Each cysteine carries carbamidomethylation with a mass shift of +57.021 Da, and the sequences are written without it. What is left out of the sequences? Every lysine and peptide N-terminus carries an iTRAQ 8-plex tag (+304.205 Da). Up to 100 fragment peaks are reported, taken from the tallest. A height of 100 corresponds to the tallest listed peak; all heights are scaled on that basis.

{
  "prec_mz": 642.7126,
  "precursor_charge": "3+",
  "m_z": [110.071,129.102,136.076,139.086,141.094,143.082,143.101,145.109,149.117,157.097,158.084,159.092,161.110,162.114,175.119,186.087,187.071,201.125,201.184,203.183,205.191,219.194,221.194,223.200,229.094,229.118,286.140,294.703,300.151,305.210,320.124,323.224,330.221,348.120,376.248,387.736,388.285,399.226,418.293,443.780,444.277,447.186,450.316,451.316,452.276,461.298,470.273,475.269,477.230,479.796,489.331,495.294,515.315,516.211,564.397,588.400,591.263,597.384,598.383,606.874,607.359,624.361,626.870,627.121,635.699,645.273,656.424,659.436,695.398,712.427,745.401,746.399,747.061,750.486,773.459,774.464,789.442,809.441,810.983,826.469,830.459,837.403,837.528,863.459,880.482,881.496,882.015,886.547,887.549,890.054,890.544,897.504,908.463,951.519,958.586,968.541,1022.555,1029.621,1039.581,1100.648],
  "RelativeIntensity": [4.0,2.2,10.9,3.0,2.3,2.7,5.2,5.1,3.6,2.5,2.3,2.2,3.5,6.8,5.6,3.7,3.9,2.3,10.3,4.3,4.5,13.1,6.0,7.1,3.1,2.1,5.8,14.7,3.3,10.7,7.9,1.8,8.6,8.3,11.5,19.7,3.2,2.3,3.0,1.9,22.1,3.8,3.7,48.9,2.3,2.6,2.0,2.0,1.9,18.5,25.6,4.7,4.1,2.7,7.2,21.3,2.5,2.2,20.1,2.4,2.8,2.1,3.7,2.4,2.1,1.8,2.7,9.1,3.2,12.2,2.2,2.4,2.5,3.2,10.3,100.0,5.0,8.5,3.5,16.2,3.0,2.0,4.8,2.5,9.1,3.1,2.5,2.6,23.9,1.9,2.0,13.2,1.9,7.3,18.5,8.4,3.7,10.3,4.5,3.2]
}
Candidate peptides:
* ALVAN[Deamidated]LAAANNFK | 0.99
PTMs: deamidation on N5; Bonds covered: 12 of 12; Protein: Adenosine kinase (PHATRDRAFT_51242, B7GCE4); Measured neutral mass: 1925.116 Da
Fragment ions: [(143.08, "int. AA"), (186.09, "int. AN"), (187.07, "int. AN[Deamidated]"), (229.09, "int. NN"), (229.12, "int. N[Deamidated]L"), (286.14, "int. VAN[Deamidated]"), (305.21, "intact tag"), (376.25, "b1"), (451.32, "y1"), (489.33, "b2"), (588.40, "b3"), (598.38, "y2"), (659.44, "b4"), (695.40, "y3-NH3"), (712.43, "y3"), (774.46, "b5"), (809.44, "y4-NH3"), (826.47, "y4"), (880.48, "y5-NH3"), (887.55, "b6"), (897.50, "y5"), (951.52, "y6-NH3"), (958.59, "b7"), (968.54, "y6"), (1022.56, "y7-NH3"), (1029.62, "b8"), (1039.58, "y7"), (1100.65, "b9")]

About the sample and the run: Organism of origin: Phaeodactylum tricornutum. The diatom Phaeodactylum tricornutum was grown under varying iron levels over a diel cycle, or under short-term nitrogen changes with different nitrogen sources. The proteome and phosphoproteome were profiled with iTRAQ labelling to find phosphorylation changes tied to nutrient status. Digestion protease: trypsin. MS used: LTQ Orbitrap Velos.